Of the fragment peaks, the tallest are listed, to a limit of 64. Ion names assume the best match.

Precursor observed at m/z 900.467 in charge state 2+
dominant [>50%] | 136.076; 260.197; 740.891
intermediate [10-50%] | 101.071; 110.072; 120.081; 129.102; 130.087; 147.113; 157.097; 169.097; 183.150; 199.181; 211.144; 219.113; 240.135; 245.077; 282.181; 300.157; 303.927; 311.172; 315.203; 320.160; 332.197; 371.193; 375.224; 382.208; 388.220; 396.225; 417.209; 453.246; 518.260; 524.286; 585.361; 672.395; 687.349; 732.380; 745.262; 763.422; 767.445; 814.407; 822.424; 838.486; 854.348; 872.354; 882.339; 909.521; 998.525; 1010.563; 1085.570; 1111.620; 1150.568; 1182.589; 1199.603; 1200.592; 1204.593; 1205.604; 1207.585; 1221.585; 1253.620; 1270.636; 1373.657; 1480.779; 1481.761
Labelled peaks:
740.891  y14(2+)
136.076  Y immonium
260.197  y2
585.361  y5
822.424  y15(2+)
183.150  internal PI-CO
1270.636  y12
129.102  a1
147.113  y1
1199.603  y11
211.144  internal PI
320.160  b2
282.181  internal PIA
672.395  y6
157.097  b1
1480.779  y14
453.246  internal PIANG
375.224  y3
732.380  y14-NH3(2+)
417.209  b3
396.225  internal PIAN
130.087  y1-NH3
101.071  Q immonium
1253.620  y12-NH3
Peptide call: [Carbamyl]-LYPIANGNNQSPIDIK
Est. probability: 80%
Runners-up: something else, 20%

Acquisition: Material from Mus musculus was analysed. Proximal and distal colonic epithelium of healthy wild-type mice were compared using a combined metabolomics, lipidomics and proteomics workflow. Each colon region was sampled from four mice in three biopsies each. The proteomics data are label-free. The sample: genotype: wild type; health: healthy. Protease used: trypsin. For these measurements the instrument was Q Exactive HF-X and fragmentation was done by HCD.